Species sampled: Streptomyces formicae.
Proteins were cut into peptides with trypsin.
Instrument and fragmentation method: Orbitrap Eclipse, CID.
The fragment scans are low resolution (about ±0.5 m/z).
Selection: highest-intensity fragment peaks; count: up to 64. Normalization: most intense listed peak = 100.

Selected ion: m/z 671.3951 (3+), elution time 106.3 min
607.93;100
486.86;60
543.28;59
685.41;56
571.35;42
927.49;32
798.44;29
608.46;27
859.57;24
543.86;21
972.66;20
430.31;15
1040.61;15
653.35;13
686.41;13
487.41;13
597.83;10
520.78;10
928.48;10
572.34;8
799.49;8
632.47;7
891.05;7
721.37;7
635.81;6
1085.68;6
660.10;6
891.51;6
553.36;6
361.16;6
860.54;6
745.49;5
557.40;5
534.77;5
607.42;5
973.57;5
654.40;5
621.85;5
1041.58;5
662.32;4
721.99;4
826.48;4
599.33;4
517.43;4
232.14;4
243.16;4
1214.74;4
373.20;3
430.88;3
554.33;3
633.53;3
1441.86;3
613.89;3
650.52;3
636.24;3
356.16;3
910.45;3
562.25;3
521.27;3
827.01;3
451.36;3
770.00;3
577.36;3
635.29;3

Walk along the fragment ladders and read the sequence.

For precursor m/z 671.3951 and charge 3+: neutral mass 2011.163 Da.

We read the y series from the C-terminus, starting from water plus a proton (19.018):
y2 232.14: +213.12 = a gap that fits G + R, or N + V (order open)
y3 361.16: +129.02 = E
y5 571.35: +210.19 = a gap that fits L/I + P (order open)
y6 685.41: +114.06 = N
y7 798.44: +113.03 = L/I
y8 927.49: +129.05 = E
y9 1040.61: +113.12 = L/I
Between the last y ion and the whole peptide (MH+): 971.56 = an unresolved gap

The b series goes from the N-terminus, and its starting value is a proton (1.007):
b2 517.43: +516.42 = a gap that fits D + P, or L/I + V, after taking off the terminal +304.21 (order open)
b3 632.47: +115.04 = D
b4 745.49: +113.02 = L/I
b5 859.57: +114.08 = N
b6 972.66: +113.09 = L/I
b7 1085.68: +113.02 = L/I
b8 1214.74: +129.06 = E
b10 1441.86: +227.12 = a gap that fits A + R, or L/I + N, or Q + V (order open)

Sequence with mass gaps: <gap 516.42>DLNLLELN<gap 210.19>E<gap 213.12>. Each L may be isoleucine.

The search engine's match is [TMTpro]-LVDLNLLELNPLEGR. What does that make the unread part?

516.42 Da is [TMTpro]-LV, whose residues add up to 516.360.
210.19 Da is PL, whose residues add up to 210.137.
213.12 Da is GR, whose residues add up to 213.123.
Peptide mass: 2011.164 Da (calculated).

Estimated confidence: 99%
Peak assignments:
y2: 232.14
y3: 361.16
b5^2+: 430.31
b6^2+: 486.86
b2: 517.43
y9^2+: 520.78
b7^2+: 543.28
y5-18: 553.36
y5: 571.35
y5 iso1: 572.34
y10^2+: 577.36
b8^2+: 607.93
b3: 632.47
b3 iso1: 633.53
y6: 685.41
y6 iso1: 686.41
b4: 745.49
b11^2+: 770.00
y7: 798.44
y7 iso1: 799.49
b12^2+: 826.48
b5: 859.57
b5 iso1: 860.54
b13^2+: 891.05
y8: 927.49
y8 iso1: 928.48
b6: 972.66
b6 iso1: 973.57
y9: 1040.61
y9 iso1: 1041.58
b7: 1085.68
b8: 1214.74
b10: 1441.86